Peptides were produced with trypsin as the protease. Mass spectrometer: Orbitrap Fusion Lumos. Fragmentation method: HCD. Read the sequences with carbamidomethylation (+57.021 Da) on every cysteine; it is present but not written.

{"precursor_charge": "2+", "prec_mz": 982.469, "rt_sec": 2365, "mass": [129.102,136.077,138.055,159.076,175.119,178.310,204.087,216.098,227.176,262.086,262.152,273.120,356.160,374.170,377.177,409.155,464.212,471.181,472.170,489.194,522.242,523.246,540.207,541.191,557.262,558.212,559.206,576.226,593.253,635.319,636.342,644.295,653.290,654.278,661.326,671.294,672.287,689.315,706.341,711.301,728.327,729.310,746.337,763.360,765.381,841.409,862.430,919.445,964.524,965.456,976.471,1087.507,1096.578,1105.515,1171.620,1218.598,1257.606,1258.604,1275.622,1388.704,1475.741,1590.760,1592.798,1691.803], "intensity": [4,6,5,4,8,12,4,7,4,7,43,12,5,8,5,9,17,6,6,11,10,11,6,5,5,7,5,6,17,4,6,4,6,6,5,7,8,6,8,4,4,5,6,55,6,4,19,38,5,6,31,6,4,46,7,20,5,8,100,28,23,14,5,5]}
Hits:
1. TGNTDSLGLENVGLESDSR | 0.99
Mods: none
Chemical formula: C78H130N24O35
Calculated monoisotopic mass: 1962.9130 Da
Explained intensity: 74%
Cleavages seen: 17 of 18
Matched peaks:
| m/z | ion |
|---|---|
| 159.076 | b2 |
| 175.119 | y1 |
| 216.098 | internal-NT |
| 262.152 | y2 |
| 273.120 | b3 |
| 356.160 | b4-18 |
| 374.170 | b4 |
| 377.177 | y3 |
| 464.212 | y4 |
| 471.181 | b5-18 |
| 472.170 | b5-17 |
| 489.194 | b5 |
| 558.212 | b6-18 |
| 559.206 | b6-17 |
| 576.226 | b6 |
| 593.253 | y5 |
| 672.287 | b7-17 |
| 689.315 | b7 |
| 706.341 | y6 |
| 728.327 | b8-18 |
| 729.310 | b8-17 |
| 746.337 | b8 |
| 763.360 | y7 |
| 841.409 | b9-18 |
| 862.430 | y8 |
| 976.471 | y9 |
| 1087.507 | y10-18 |
| 1105.515 | y10 |
| 1218.598 | y11 |
| 1257.606 | y12-18 |
| 1258.604 | b13 |
| 1275.622 | y12 |
| 1388.704 | y13 |
| 1475.741 | y14 |
| 1590.760 | y15 |
| 1691.803 | y16 |